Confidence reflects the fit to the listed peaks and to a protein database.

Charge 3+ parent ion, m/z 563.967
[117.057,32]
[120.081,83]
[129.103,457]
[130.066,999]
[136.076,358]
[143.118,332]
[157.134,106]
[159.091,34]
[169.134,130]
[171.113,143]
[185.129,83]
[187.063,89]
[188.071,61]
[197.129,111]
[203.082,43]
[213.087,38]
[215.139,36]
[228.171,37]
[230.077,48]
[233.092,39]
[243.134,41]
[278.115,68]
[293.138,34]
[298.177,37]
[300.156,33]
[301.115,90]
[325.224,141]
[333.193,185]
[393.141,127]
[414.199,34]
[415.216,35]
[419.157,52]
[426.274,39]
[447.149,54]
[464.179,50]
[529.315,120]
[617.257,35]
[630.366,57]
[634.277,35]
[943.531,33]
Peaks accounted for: 136.076 (immonium Y), 143.118 (a2), 159.091 (immonium W), 171.113 (b2), 298.177 (int. TPV), 300.156 (int. DAI), 301.115 (int. NDA), 325.224 (int. PVK), 333.193 (y2), 393.141 (int. YND), 414.199 (int. NDAI), 426.274 (int. TPVK), 464.179 (int. YNDA), 529.315 (y4), 617.257 (b6-NH3), 630.366 (y5), 634.277 (b6), 943.531 (y8)
Ranking:
- AVYNDAIAIETPVKW | 0.90
PTMs: none
Elemental formula: C79H120N18O23
Calculated mass: 1688.8774 Da
Cleavages seen: 6 of 14
Source protein: Putative Nitrite oxidoreductase, cytochrome c containing membrane subunit (NITMOv2_3640, A0A0K2GHE3)
Location: 416-430
Taxon: Nitrospira moscoviensis

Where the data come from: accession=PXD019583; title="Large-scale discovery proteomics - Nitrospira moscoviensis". The sample originates from Nitrospira moscoviensis. The sample: strain: M-1; genome: NZ_CP011801.1; material: cells; medium: NOB mineral salts medium with nitrite; setting: membrane bioreactor, steady state; extract: membrane protein fraction (DDM solubilised). For digestion, chymotrypsin was used. Measurements were performed with Q Exactive as the instrument.